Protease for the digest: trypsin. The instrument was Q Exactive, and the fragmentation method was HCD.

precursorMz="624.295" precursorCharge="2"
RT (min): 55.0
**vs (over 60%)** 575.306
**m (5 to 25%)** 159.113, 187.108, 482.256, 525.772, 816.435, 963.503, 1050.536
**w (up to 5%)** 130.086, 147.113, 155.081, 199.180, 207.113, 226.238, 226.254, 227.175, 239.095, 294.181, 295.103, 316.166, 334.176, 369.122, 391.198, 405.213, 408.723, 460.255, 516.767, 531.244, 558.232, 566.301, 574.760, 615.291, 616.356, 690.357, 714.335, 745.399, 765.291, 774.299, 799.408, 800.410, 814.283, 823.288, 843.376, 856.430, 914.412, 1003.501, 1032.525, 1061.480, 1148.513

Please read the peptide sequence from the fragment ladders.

A neutral mass of 1246.575 Da follows from the precursor at m/z 624.295 with charge 2+.

Here is the y series, read from the C-terminus and starting from water plus a proton (19.018):
y1 147.113: +128.095 = K
y2 294.181: +147.068 = F
y? 558.232: +264.051 = a stretch of undetermined residues
y? 714.335: +156.103 = R
y? 843.376: +129.041 = E
y? 914.412: +71.036 = A
y? 1061.480: +147.068 = F
y? 1148.513: +87.033 = S
The last y ion falls 99.07 short of MH+, which corresponds to V

b series read N-terminus first; origin at a proton (1.007):
b2 187.108: +186.101 = a gap consistent with S + V
b3 334.176: +147.068 = F
b4 405.213: +71.037 = A
b6 690.357: +285.144 = a gap consistent with E + R, or V + W

What the steps support is VSFAER[264.051 Da]FK; they leave the rest open.

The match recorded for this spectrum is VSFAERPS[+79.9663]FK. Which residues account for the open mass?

- PS[+79.9663]: calculated 264.051, observed 264.051
The peptide's calculated mass is 1246.575 Da.

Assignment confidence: almost certain
Matched peaks:
* 130.086 = y_1-NH3
* 147.113 = y_1
* 159.113 = a_2
* 187.108 = b_2
* 294.181 = y_2
* 316.166 = b_3-H2O
* 334.176 = b_3
* 405.213 = b_4
* 408.723 = y_7-H3PO4²⁺
* 460.255 = y_4-H3PO4
* 482.256 = y_8-H3PO4²⁺
* 525.772 = y_9-H3PO4²⁺
* 531.244 = y_8²⁺
* 558.232 = y_4
* 574.760 = y_9²⁺
* 575.306 = precursor-H3PO4²⁺
* 615.291 = precursor-H2O²⁺
* 616.356 = y_5-H3PO4
* 690.357 = b_6
* 714.335 = y_5
* 745.399 = y_6-H3PO4
* 816.435 = y_7-H3PO4
* 843.376 = y_6
* 856.430 = b_8-H3PO4
* 914.412 = y_7
* 963.503 = y_8-H3PO4
* 1003.501 = b_9-H3PO4
* 1050.536 = y_9-H3PO4
* 1061.480 = y_8
* 1148.513 = y_9